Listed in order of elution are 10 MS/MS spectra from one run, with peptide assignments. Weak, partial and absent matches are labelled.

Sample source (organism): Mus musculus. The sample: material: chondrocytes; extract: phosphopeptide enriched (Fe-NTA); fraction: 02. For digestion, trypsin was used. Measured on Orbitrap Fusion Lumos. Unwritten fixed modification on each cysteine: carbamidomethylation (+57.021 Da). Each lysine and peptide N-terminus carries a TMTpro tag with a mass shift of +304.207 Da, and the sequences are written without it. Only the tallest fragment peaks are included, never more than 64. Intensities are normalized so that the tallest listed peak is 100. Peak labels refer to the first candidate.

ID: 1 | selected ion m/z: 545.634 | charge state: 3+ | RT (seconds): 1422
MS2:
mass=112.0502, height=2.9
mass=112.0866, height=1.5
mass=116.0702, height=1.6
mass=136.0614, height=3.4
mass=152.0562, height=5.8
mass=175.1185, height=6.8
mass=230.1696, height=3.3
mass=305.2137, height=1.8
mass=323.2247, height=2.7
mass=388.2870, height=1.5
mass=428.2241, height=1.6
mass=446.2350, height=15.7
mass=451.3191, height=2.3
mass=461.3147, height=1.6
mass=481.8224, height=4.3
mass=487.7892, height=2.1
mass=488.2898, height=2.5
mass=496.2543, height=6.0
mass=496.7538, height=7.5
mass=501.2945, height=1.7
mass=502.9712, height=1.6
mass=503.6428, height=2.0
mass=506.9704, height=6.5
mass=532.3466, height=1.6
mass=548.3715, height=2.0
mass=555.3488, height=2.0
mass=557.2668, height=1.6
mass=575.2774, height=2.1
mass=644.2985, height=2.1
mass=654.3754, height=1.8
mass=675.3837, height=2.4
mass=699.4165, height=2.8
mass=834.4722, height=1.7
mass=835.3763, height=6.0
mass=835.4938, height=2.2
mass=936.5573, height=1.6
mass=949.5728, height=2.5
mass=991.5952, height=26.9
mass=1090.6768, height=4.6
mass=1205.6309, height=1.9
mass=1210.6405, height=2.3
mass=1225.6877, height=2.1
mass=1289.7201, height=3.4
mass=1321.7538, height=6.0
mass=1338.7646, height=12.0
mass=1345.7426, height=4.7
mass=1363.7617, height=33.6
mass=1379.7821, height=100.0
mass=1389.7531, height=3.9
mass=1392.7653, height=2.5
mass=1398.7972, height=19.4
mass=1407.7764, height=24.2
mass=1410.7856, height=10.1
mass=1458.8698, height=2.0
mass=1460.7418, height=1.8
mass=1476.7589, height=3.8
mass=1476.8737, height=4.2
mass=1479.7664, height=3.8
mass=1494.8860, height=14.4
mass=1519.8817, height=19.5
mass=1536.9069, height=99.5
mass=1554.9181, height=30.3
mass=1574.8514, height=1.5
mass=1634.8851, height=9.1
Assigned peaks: 175.1185 (y1), 446.2350 (y4), 575.2774 (y5), 461.3147 (b1), 428.2241 (y4-H2O), 557.2668 (y5-H2O), 644.2985 (y6-H3PO4), 481.8224 (b3-H3PO4++), 1634.8851 (p), 112.0866 (imm. R-NH3), 305.2137 (intact tag)
Hits:
#1 RKS[Phospho]EPSSR: 0.90
Theoretical neutral mass: 1633.8798 Da
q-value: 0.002
Protein: Pleckstrin homology domain containing, family G (with RhoGef domain) member 1 (Plekhg1, A0A5F8MPP0)

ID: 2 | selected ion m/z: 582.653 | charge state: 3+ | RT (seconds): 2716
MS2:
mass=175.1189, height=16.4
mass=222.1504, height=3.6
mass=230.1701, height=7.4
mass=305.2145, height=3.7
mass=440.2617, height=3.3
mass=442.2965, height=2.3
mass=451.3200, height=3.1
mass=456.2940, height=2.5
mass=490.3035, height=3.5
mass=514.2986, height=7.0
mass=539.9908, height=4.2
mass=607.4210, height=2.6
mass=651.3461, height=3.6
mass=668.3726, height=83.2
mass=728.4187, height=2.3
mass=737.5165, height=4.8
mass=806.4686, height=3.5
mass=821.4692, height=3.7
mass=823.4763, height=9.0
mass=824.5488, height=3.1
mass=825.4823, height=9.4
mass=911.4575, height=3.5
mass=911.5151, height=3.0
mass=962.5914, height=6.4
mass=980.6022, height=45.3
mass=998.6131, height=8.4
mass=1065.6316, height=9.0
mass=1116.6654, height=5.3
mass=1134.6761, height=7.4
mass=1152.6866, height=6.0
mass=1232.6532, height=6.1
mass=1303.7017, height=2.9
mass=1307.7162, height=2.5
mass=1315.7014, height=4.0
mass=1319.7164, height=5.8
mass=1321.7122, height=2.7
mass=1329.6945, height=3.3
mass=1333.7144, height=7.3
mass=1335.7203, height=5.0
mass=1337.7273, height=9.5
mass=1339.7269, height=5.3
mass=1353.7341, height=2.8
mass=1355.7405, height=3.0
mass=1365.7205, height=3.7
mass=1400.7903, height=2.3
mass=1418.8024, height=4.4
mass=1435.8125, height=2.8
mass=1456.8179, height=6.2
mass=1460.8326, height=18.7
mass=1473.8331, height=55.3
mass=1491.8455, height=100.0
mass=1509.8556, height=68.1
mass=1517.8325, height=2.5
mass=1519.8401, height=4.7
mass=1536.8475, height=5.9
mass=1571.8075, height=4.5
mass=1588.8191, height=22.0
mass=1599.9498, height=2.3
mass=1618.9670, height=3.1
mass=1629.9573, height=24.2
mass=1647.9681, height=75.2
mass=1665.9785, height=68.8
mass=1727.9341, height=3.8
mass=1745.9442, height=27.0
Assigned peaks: 175.1189 (y1), 514.2986 (y4), 668.3726 (y6), 737.5165 (b1), 824.5488 (b2), 456.2940 (b3++), 1232.6532 (b6), 1329.6945 (b7), 651.3461 (y6-NH3), 911.4575 (y9-H3PO4), 980.6022 (b4-H3PO4), 1134.6761 (b6-H3PO4), 1745.9442 (p), 305.2145 (intact tag)
Hits:
#1 KSSS[Phospho]PGPIER: 0.98
Theoretical neutral mass: 1744.9370 Da
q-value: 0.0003
Protein: Predicted gene 7694 (Gm7694, J3QNH8)

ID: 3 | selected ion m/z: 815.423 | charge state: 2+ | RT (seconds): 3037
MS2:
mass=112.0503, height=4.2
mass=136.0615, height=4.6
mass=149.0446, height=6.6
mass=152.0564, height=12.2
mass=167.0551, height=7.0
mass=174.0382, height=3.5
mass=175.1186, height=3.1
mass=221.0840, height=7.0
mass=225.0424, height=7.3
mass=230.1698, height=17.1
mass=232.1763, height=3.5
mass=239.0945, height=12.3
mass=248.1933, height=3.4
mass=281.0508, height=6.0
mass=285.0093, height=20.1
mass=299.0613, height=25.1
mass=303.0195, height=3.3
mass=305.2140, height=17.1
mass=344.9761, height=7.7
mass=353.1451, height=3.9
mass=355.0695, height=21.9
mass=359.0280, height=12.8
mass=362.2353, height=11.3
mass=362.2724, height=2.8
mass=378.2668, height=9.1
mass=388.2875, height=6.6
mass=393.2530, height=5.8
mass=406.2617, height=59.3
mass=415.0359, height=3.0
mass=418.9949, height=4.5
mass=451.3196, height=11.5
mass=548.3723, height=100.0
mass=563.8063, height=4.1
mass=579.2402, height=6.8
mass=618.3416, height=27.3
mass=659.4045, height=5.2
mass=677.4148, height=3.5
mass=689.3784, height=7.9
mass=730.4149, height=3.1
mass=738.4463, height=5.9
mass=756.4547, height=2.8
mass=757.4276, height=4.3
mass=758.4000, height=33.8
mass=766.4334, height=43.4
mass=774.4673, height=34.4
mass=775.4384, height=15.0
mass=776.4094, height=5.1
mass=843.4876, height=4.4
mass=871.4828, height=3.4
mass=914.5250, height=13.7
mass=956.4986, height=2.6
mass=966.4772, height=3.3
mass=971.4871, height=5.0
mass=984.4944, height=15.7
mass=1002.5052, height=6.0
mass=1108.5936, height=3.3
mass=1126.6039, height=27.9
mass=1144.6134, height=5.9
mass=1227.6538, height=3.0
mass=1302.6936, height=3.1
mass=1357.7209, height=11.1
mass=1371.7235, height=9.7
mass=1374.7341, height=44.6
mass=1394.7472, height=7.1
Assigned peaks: 451.3196 (y1), 548.3723 (y2), 677.4148 (y3), 774.4673 (y4), 406.2617 (b1), 618.3416 (b3), 689.3784 (b4), 659.4045 (y3-H2O), 756.4547 (y4-H2O), 843.4876 (y5-H3PO4), 914.5250 (y6-H3PO4), 1126.6039 (y8-H3PO4), 563.8063 (y8-H3PO4++), 758.4000 (b5-H3PO4), 984.4944 (b7-H3PO4), 378.2668 (a1), 766.4334 (p-H3PO4++), 305.2140 (intact tag)
Hits:
#1 TPDAS[Phospho]PEPK: 0.99
Theoretical neutral mass: 1628.8308 Da
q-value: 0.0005
Protein: 26S proteasome non-ATPase regulatory subunit 1 (Psmd1, Q3TXS7)

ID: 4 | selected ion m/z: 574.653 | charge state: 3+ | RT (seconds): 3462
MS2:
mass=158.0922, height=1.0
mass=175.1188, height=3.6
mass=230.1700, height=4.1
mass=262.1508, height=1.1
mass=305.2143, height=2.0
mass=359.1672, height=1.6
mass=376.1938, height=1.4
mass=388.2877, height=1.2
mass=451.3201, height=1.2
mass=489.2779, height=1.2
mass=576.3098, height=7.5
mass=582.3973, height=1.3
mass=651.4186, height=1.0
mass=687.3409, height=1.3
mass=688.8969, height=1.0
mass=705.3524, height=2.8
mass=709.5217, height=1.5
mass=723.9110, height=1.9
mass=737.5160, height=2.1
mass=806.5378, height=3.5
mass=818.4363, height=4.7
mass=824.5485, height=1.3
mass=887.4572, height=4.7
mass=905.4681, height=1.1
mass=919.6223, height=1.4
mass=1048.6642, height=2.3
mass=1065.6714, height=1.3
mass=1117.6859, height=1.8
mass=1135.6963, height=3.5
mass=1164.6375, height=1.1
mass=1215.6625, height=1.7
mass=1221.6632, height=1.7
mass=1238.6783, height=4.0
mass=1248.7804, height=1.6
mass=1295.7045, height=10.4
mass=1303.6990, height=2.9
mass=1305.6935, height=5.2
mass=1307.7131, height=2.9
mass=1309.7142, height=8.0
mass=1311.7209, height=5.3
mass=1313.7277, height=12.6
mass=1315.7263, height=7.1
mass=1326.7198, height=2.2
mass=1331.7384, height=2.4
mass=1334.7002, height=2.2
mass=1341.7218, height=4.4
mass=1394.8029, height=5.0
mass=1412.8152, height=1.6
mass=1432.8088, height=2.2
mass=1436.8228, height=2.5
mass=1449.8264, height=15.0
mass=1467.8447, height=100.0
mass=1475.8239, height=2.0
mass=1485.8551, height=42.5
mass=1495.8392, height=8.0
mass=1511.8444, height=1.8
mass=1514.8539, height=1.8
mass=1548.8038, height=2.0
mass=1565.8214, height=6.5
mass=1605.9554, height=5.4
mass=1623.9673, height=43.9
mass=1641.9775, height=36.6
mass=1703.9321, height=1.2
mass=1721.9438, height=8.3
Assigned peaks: 175.1188 (y1), 262.1508 (y2), 376.1938 (y3), 489.2779 (y4), 576.3098 (y5), 705.3524 (y6), 818.4363 (y7), 737.5160 (b1), 158.0922 (y1-NH3), 359.1672 (y3-NH3), 687.3409 (y6-H2O), 887.4572 (y8-H3PO4), 806.5378 (b2-H3PO4), 919.6223 (b3-H3PO4), 1048.6642 (b4-H3PO4), 1135.6963 (b5-H3PO4), 1215.6625 (b5-H2O), 1248.7804 (b6-H3PO4), 709.5217 (a1), 1721.9438 (p), 305.2143 (intact tag)
Hits:
#1 KS[Phospho]LESINSR: 0.90
Theoretical neutral mass: 1720.9370 Da
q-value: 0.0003
Protein: Large ribosomal subunit protein eL30 (Rpl30, P62889)

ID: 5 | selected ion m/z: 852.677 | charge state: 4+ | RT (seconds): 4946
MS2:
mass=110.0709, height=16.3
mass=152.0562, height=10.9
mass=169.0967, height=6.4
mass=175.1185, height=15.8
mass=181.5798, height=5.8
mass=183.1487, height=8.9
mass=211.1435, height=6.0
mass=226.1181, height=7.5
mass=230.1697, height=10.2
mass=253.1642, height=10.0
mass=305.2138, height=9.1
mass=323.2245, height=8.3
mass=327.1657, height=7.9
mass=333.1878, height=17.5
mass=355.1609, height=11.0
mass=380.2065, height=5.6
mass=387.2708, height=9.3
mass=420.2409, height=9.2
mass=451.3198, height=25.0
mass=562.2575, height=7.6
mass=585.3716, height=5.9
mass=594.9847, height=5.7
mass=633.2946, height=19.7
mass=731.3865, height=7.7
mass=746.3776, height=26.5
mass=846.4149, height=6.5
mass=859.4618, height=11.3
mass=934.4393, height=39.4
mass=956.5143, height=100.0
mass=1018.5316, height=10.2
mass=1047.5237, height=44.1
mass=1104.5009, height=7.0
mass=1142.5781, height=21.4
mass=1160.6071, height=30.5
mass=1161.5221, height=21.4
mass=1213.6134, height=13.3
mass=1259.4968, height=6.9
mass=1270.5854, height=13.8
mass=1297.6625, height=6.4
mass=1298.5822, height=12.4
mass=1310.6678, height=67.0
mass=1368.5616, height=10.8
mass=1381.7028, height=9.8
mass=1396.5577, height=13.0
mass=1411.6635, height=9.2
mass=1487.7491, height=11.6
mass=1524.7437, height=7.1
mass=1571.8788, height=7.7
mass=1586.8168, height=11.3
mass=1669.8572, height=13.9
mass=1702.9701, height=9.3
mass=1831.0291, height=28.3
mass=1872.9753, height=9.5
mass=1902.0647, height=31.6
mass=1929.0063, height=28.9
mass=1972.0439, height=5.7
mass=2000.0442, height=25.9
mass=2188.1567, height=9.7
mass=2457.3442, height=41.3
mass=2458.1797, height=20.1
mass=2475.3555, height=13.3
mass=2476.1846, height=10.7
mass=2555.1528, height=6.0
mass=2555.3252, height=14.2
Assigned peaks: 175.1185 (y1), 333.1878 (y3), 562.2575 (y5), 633.2946 (y6), 746.3776 (y7), 859.4618 (y8), 956.5143 (y9), 1142.5781 (y11), 1213.6134 (y12), 1310.6678 (y13), 1381.7028 (y14), 420.2409 (b1), 380.2065 (b5-H3PO4++), 1487.7491 (b8-H3PO4), 1586.8168 (b9-H3PO4), 1929.0063 (b12-H3PO4), 2000.0442 (b13-H3PO4), 226.1181 (internal-PAG), 355.1609 (internal-PAGE), 305.2138 (intact tag)
Hits:
#1 DGRGS[Phospho]EKS[Phospho]VTIQAPAGEPLLANDSAR: 0.85
#2 DGRGS[Phospho]EKSVT[Phospho]IQAPAGEPLLANDSAR: 0.10
The fragments leave the site open.
Theoretical neutral mass: 3406.6780 Da
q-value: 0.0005
Protein: Vang-like protein 1 (Vangl1, Q80Z96)

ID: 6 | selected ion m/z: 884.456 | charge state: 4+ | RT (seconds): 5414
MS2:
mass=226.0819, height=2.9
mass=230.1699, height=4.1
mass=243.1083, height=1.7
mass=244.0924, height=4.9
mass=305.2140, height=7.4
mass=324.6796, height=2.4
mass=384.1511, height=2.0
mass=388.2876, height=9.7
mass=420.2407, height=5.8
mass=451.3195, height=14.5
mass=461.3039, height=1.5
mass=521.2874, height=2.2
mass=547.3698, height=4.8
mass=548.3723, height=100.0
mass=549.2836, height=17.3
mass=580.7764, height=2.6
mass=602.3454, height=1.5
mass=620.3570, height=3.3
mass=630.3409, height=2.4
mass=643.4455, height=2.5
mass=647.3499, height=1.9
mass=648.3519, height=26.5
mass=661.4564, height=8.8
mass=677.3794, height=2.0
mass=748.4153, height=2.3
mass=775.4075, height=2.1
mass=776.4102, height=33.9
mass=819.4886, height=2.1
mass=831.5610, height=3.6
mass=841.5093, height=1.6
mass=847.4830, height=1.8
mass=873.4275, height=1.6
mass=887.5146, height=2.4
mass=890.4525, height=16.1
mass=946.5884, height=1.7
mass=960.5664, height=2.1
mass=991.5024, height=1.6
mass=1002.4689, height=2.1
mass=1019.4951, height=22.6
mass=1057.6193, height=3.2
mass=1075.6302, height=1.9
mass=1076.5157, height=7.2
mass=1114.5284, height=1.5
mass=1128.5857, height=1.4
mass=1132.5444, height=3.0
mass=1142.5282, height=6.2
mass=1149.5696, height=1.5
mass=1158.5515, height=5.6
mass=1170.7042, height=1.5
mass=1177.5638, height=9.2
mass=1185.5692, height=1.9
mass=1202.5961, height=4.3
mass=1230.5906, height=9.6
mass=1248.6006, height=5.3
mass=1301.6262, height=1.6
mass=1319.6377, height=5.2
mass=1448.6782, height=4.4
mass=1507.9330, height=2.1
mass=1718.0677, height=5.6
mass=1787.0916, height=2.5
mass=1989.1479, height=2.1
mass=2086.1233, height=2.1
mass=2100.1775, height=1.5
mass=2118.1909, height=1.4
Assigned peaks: 451.3195 (y1), 548.3723 (y2), 661.4564 (y3), 831.5610 (y5), 946.5884 (y6), 1075.6302 (y7), 1507.9330 (y8), 1718.0677 (y10), 960.5664 (y12++), 420.2407 (b1), 549.2836 (b2), 648.3519 (b3), 776.4102 (b4), 890.4525 (b5), 1019.4951 (b6), 1076.5157 (b7), 1177.5638 (b8), 1248.6006 (b9), 1319.6377 (b10), 1448.6782 (b11), 1230.5906 (b17++), 643.4455 (y3-H2O), 1057.6193 (y7-H2O), 1787.0916 (y11-H2O), 1989.1479 (y13-H3PO4), 2118.1909 (y14-H3PO4), 630.3409 (b3-H2O), 873.4275 (b5-NH3), 1002.4689 (b6-NH3), 1301.6262 (b10-H2O), 521.2874 (a2), 620.3570 (a3), 748.4153 (a4), 991.5024 (a6), 1149.5696 (a8), 226.0819 (internal-NE-H2O), 243.1083 (internal-QN), 244.0924 (internal-NE), 677.3794 (internal-KED), 887.5146 (internal-PLKED), 305.2140 (intact tag)
Hits:
#1 DEVQNEGTAAES[Phospho]DSPLKEDGLLPK: 0.50
#2 DEVQNEGTAAESDS[Phospho]PLKEDGLLPK: 0.45
The fragments leave the site open.
Protein: Cell cycle and apoptosis regulator protein 2 (Ccar2, Q8VDP4)

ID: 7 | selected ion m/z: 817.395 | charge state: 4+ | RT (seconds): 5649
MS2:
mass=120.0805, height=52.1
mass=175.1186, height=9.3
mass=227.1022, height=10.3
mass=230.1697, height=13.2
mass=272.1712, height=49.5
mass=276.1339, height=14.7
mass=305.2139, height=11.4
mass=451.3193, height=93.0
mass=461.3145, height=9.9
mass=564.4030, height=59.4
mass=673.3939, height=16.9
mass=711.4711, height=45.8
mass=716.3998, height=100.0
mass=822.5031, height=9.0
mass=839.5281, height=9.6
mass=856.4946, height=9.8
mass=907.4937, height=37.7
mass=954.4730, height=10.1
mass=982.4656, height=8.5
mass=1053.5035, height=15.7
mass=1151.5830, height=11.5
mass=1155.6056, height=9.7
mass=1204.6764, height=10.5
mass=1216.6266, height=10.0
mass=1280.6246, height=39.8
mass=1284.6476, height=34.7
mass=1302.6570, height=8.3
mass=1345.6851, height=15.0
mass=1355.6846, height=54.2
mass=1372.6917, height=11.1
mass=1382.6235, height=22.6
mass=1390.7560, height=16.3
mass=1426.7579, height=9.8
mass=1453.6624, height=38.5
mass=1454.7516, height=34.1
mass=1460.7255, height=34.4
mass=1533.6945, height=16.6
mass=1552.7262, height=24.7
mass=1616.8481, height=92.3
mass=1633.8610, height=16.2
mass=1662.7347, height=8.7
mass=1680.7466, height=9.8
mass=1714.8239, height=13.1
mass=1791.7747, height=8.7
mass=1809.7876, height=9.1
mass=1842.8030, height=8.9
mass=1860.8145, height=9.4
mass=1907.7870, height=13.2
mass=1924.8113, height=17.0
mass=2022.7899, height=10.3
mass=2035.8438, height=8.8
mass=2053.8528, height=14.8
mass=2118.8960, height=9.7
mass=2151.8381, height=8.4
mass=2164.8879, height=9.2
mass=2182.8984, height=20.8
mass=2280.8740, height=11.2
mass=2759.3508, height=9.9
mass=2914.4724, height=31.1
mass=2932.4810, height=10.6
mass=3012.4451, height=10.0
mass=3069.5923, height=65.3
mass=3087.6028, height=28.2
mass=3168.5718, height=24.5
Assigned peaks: 175.1186 (y1), 272.1712 (y2), 1302.6570 (y8), 1714.8239 (y11), 982.4656 (b6), 1053.5035 (b7), 1382.6235 (b10), 1453.6624 (b11), 1552.7262 (b12), 1204.6764 (y8-H3PO4), 1390.7560 (y9-H3PO4), 1616.8481 (y11-H3PO4), 716.3998 (b4-H3PO4), 1155.6056 (b9-H3PO4), 1284.6476 (b10-H3PO4), 1355.6846 (b11-H3PO4), 1454.7516 (b12-H3PO4), 954.4730 (a6), 305.2139 (intact tag)
Hits:
#1 DRAS[Phospho]PAAAEEAVPEWASCLKS[Phospho]PR: 0.95
Theoretical neutral mass: 3265.5489 Da
Protein: Synaptopodin (Synpo, Q8CC35)

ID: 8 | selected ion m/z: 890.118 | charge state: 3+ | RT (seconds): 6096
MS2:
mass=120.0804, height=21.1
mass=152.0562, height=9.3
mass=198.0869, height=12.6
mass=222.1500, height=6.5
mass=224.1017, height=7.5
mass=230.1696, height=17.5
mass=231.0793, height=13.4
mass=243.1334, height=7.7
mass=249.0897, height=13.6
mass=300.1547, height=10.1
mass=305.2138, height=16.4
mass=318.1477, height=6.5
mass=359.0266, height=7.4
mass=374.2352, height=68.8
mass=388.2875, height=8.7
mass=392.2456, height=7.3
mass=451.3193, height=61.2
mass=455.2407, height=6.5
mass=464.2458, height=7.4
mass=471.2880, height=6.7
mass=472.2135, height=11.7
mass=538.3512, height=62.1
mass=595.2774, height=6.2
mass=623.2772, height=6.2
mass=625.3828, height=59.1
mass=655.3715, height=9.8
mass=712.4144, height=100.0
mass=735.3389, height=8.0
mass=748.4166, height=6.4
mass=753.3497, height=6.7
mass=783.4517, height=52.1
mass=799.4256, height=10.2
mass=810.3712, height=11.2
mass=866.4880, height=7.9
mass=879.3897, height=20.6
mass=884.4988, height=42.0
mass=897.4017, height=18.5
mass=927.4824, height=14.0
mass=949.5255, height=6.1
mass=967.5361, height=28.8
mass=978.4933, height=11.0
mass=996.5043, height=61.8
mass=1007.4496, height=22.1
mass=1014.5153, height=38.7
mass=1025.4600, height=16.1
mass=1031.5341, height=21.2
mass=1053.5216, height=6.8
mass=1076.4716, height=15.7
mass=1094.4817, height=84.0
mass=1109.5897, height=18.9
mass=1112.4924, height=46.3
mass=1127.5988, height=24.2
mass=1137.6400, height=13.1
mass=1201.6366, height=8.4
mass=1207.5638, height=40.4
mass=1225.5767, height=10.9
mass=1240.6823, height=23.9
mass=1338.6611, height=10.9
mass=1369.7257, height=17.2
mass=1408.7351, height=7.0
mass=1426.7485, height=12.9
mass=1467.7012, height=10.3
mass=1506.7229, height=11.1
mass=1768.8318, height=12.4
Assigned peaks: 451.3193 (y1), 538.3512 (y2), 625.3828 (y3), 712.4144 (y4), 783.4517 (y5), 884.4988 (y6), 1031.5341 (y7), 1201.6366 (y9), 472.2135 (b1), 753.3497 (b4), 810.3712 (b5), 897.4017 (b6), 1025.4600 (b7), 1112.4924 (b8), 1225.5767 (b9), 1338.6611 (b10), 1467.7012 (b11), 866.4880 (y6-H2O), 967.5361 (y7-CH4SO), 1137.6400 (y9-CH4SO), 471.2880 (b2-H3PO4), 655.3715 (b4-H3PO4), 735.3389 (b4-H2O), 799.4256 (b6-H3PO4), 879.3897 (b6-H2O), 927.4824 (b7-H3PO4), 1007.4496 (b7-H2O), 1014.5153 (b8-H3PO4), 1094.4817 (b8-H2O), 1127.5988 (b9-H3PO4), 1207.5638 (b9-H2O), 1240.6823 (b10-H3PO4), 1369.7257 (b11-H3PO4), 1426.7485 (b12-H3PO4), 1506.7229 (b12-H2O), 231.0793 (internal-M[Oxidation]T-H2O), 243.1334 (internal-LE), 249.0897 (internal-M[Oxidation]T), 300.1547 (internal-LEG), 318.1477 (internal-GIM[Oxidation]), 305.2138 (intact tag)
Hits:
#1 S[Phospho]PPSGSQSLLEGIM[Oxidation]TASSSK: 0.98
Theoretical neutral mass: 2667.3324 Da
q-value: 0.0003
Protein: 182 kDa tankyrase-1-binding protein (Tnks1bp1, P58871)

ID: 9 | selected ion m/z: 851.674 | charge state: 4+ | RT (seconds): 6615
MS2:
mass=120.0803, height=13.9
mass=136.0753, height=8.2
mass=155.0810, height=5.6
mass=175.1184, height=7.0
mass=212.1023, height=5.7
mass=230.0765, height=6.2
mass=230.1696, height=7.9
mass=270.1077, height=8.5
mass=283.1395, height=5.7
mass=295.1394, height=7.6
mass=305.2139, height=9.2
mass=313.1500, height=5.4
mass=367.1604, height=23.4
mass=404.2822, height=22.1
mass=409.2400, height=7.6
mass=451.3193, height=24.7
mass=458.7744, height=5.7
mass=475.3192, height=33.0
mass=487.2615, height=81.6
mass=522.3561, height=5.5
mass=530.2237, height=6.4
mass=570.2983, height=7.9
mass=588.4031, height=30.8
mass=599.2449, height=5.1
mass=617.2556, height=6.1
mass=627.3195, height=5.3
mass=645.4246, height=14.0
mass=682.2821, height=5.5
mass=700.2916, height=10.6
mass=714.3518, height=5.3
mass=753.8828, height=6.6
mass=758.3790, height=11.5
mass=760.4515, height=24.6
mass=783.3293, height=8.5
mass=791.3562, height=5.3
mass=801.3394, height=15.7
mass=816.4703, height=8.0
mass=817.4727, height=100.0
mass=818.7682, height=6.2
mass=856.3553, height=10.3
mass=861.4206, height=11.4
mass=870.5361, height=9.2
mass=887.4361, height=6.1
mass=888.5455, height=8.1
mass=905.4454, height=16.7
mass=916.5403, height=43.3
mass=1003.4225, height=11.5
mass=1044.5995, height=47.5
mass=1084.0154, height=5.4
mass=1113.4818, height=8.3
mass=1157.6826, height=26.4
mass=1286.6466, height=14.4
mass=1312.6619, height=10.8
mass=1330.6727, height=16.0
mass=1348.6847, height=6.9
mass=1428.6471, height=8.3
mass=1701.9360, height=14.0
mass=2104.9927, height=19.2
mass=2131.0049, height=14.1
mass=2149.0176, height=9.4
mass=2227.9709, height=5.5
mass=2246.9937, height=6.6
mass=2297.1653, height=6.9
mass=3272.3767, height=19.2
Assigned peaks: 175.1184 (y1), 487.2615 (y5), 856.3553 (y8), 1003.4225 (y9), 1428.6471 (y14), 2246.9937 (y22), 404.2822 (b1), 475.3192 (b2), 588.4031 (b3), 645.4246 (b4), 760.4515 (b5), 817.4727 (b6), 916.5403 (b7), 1044.5995 (b8), 1157.6826 (b9), 570.2983 (y6-H3PO4), 758.3790 (y8-H3PO4), 905.4454 (y9-H3PO4), 1330.6727 (y14-H3PO4), 2149.0176 (y22-H3PO4), 888.5455 (a7), 155.0810 (internal-PG), 212.1023 (internal-PGG), 230.0765 (internal-GDG), 270.1077 (internal-PGD), 313.1500 (internal-TPGG), 367.1604 (internal-PPGD), 530.2237 (internal-PPGDY), 617.2556 (internal-PPGDYS), 120.0803 (imm. F), 136.0753 (imm. Y), 305.2139 (intact tag)
Hits:
#1 VALGDGVQLPPGDYSTTPGGTLFSTT[Phospho]PGGTR: 0.95
Theoretical neutral mass: 3402.6669 Da
Protein: Eukaryotic translation initiation factor 4E-binding protein 1 (Eif4ebp1, Q60876)

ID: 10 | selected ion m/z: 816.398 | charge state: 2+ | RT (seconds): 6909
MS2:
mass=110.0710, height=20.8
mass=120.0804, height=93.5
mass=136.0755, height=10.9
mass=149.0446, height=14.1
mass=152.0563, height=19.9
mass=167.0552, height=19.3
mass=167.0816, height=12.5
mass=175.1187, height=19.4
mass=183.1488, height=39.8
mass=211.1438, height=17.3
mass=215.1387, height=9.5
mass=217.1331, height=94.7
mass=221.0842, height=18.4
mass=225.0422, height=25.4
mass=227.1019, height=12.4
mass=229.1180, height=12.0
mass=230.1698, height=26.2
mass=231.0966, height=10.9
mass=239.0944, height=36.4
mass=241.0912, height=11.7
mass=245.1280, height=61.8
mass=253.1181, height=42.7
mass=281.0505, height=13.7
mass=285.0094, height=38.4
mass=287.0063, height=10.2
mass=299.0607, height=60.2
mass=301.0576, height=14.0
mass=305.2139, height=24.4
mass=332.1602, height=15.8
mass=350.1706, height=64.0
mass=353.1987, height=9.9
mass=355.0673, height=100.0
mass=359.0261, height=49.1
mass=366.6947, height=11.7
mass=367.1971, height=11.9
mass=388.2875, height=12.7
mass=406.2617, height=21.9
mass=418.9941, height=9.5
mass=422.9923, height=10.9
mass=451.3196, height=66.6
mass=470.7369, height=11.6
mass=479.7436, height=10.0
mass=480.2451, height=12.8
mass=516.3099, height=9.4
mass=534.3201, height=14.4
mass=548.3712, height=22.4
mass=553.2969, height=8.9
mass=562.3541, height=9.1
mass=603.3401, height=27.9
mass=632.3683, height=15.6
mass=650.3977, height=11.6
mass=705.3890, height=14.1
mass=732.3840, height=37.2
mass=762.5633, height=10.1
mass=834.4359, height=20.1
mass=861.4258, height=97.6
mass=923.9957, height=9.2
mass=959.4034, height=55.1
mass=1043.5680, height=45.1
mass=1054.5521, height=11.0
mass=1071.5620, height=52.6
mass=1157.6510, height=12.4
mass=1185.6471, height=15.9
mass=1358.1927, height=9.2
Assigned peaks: 253.1181 (y2), 350.1706 (y3), 406.2617 (b1), 534.3201 (b2), 959.4034 (b5), 332.1602 (y3-H2O), 516.3099 (b2-H2O), 603.3401 (b3-H3PO4), 732.3840 (b4-H3PO4), 861.4258 (b5-H3PO4), 1071.5620 (b7-H3PO4), 120.0804 (imm. F), 305.2139 (intact tag)
Hits:
#1 TQS[Phospho]EEPLLPFS: 0.99
Theoretical neutral mass: 1630.7816 Da
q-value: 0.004
Protein: Pleckstrin homology domain-containing family A member 3 (Plekha3, Q9ERS4)